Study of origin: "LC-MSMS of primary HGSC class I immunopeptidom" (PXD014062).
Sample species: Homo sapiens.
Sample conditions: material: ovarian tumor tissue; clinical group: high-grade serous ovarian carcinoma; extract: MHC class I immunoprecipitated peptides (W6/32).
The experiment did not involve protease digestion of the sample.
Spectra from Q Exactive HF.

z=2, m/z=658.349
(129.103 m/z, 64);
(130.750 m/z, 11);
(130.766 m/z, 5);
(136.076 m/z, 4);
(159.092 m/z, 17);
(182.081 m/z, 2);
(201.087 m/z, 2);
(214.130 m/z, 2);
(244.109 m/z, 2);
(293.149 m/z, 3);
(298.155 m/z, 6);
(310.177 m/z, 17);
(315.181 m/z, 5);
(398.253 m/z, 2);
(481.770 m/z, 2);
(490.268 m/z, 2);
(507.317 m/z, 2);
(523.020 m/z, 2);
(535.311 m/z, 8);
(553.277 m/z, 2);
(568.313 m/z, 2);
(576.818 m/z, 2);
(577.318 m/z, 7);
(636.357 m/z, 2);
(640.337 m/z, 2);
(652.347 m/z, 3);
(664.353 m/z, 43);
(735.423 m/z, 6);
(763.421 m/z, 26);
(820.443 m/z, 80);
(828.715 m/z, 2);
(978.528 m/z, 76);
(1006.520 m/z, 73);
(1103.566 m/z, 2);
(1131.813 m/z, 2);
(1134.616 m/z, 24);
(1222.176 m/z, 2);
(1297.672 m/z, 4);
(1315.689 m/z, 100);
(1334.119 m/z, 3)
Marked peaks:
imm. Y	136.076
imm. W	159.092
y1	182.081
b2	214.130
internal-GW	244.109
y2-NH3	293.149
y2	310.177
internal-WK	315.181
b4	398.253
a5	507.317
b5	535.311
y4	553.277
a6	636.357
y5	652.347
b6	664.353
a7	735.423
b7	763.421
b8	820.443
a9	978.528
b9	1006.520
b10	1134.616
p	1315.689
Sequence: GRLAHEVGWKY, very high
Mods: none; Theoretical neutral mass: 1314.6833 Da; Explained intensity: 80%; Bonds covered: 8 of 10; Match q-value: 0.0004; Source protein: Large ribosomal subunit protein uL13 (RPL13A, P40429); Location: 139-149; Species: Homo sapiens; Residues the ladder does not order: G1-R2, L3-A4